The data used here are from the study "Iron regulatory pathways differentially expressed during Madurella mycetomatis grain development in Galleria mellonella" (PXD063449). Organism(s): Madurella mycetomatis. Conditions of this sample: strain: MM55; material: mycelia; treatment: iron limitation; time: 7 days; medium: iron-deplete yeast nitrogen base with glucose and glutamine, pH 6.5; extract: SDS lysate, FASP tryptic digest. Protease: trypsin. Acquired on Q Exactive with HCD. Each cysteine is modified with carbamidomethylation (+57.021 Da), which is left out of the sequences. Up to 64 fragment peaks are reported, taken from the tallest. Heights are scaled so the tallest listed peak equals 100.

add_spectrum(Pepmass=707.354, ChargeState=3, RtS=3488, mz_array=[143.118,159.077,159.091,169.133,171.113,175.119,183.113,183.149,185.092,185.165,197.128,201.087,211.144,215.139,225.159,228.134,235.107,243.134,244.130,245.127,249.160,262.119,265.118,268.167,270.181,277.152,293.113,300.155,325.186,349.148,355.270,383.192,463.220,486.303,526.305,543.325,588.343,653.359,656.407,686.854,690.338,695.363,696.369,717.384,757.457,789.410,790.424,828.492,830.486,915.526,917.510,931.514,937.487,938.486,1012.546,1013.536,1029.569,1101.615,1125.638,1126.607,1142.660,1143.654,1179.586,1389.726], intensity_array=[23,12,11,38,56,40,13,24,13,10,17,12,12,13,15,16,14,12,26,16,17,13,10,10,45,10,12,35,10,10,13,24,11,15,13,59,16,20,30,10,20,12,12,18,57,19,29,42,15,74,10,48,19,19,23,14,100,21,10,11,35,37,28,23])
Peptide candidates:
* GGFSPVADPINQFHTYTIR (0.90)
Modifications: none | Elemental formula: C97H142N26O28 | Bonds covered: 8 of 18 | Source protein: Crh-like protein (MMYC01_202717, A0A175WD49) | Protein's organism: Madurella mycetomatis
Fragment matches: y1 at 175.12; b3 at 262.12; b4 at 349.15; y5 at 653.36; y11-NH3++ at 686.85; y11++ at 695.36; y6 at 790.42; y7 at 937.49; y7 M+1 at 938.49; y9 at 1179.59; y11 at 1389.73